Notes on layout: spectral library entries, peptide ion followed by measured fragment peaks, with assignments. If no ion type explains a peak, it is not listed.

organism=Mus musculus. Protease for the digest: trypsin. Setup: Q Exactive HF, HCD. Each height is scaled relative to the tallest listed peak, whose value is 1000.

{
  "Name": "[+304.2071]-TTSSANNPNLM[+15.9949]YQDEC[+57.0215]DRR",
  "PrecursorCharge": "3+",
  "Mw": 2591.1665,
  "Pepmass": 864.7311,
  "ms2": {"136.0757": [98, "imm Y"], "157.1085": [92, "y1-H2O+"], "158.0926": [83, "y1-NH3+"], "159.0764": [46, "SA internal"], "166.1138": [265, "y2++"], "175.1191": [1000, "y1+"], "184.1083": [65, "NP-CO internal"], "212.1031": [365, "NP internal"], "303.6422": [65, "y4++"], "305.2145": [97, "cleaved tag"], "313.2096": [348, "y2-H2O+"], "314.1935": [208, "y2-NH3+"], "325.1869": [135, "PNL internal"], "331.2200": [781, "y2+"], "359.1579": [73, "y5-H2O++"], "368.1640": [305, "y5++"], "406.2624": [230, "b1+"], "429.2206": [62, "y3-NH3+"], "507.3102": [147, "b2+"], "561.2095": [123, "EC[+57.0215]DR internal"], "566.3478": [42, "a3+"], "571.2393": [43, "y8++"], "576.3317": [67, "b3-H2O+"], "588.2673": [53, "y4-H2O+"], "589.2523": [48, "y4-NH3+"], "594.3428": [132, "b3+"], "663.3636": [181, "b4-H2O+"], "681.3738": [202, "b4+"], "717.3098": [88, "y5-H2O+"], "718.2889": [96, "y5-NH3+"], "734.4011": [58, "b5-H2O+"], "735.3215": [128, "y5+"], "752.4113": [189, "b5+"], "833.3220": [54, "y6-NH3+"], "843.3969": [92, "precursor-CH4SO+++"], "843.7315": [266, "precursor-CH4SO+++ 13C"], "866.4547": [277, "b6+"], "952.5004": [63, "a7+"], "961.3787": [62, "y7-NH3+"], "963.4708": [127, "b7-NH3+"], "980.4976": [399, "b7+"], "1077.5479": [38, "b8+"], "1124.4441": [77, "y8-NH3+"], "1191.5919": [62, "b9+"], "1304.6774": [37, "b10+"]}
}
Estimated confidence: 99%